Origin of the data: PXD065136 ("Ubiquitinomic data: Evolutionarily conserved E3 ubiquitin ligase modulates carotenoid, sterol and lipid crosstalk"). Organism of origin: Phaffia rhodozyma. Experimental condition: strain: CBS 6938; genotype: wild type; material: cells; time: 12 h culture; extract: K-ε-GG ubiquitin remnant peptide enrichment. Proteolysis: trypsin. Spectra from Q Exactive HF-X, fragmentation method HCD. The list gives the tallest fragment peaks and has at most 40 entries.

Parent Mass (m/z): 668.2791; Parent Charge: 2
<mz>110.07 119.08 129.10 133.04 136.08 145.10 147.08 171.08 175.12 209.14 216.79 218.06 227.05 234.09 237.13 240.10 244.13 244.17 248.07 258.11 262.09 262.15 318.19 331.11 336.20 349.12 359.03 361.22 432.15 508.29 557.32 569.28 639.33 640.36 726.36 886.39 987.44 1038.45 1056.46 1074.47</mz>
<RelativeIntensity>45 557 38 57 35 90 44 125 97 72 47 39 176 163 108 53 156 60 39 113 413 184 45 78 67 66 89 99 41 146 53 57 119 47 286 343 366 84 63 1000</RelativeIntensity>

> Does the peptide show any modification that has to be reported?
Yes, specifically carbamidomethylation on C2 and carbamidomethylation on C5.

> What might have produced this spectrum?
TC[Carbamidomethyl]STC[Carbamidomethyl]SMFVSR, 99%

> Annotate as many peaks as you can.
y1 (175.12); y2 (262.15); y3 (361.22); y4 (508.29); y5 (639.33); y6 (726.36); y7 (886.39); y8 (987.44); y9 (1074.47); b2 (262.09); b3 (349.12); y9-H2O (1056.46); b3-H2O (331.11); b4-H2O (432.15); a2 (234.09); C[Carbamidomethyl]S internal (248.07); imm(C(cam)) (133.04)

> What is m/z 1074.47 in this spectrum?
m/z 1074.47 is due to y9, that is, the last 9 residues (STCSMFVSR), charge 1+.

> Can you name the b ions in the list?
b2 and b3.

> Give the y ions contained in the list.
y1, y2, y3, y4, y5, y6, y7, y8 and y9.